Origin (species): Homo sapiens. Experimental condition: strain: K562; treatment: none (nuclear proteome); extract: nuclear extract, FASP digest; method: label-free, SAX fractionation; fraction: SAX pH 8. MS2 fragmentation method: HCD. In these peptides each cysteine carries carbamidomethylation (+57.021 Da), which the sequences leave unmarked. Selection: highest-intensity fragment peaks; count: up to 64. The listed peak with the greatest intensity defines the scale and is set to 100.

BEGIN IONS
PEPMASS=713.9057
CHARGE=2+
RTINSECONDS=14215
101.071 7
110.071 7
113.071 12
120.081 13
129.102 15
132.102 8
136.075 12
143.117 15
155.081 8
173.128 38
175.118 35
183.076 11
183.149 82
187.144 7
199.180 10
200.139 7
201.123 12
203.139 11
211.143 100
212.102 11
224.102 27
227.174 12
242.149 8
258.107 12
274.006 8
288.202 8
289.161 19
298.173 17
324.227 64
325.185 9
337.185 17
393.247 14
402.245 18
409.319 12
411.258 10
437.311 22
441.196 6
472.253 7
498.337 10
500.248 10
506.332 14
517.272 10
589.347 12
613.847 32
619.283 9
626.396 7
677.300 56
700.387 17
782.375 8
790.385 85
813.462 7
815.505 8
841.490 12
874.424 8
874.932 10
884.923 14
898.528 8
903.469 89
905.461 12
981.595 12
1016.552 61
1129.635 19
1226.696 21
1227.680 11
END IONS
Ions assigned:
mz,ion
175.118,y1
288.202,y2
402.245,y3
517.272,y4
677.300,y5
790.385,y6
903.469,y7
1016.552,y8
1129.635,y9
1226.696,y10
613.847,y10 2+
201.123,b2
298.173,b3
411.258,b4
500.248,y4-NH3
393.247,b4-H2O
506.332,b5-H2O
173.128,a2
183.149,internal LP-CO
199.180,internal LL-CO
211.143,internal LP
227.174,internal LL
324.227,internal LPL
437.311,internal LPLL
Candidate peptides:
1) SLPLLLICDNLR (prob. 0.99)
Calculated monoisotopic mass: 1425.8014 Da | Error: -3.2 ppm | Share of listed intensity explained: 66% | Bond coverage: 10 of 11 | Protein match: rRNA methyltransferase 3, mitochondrial (MRM3, Q9HC36) | Measured neutral mass: 1425.797 Da | Stretches of unproven order: S1-L2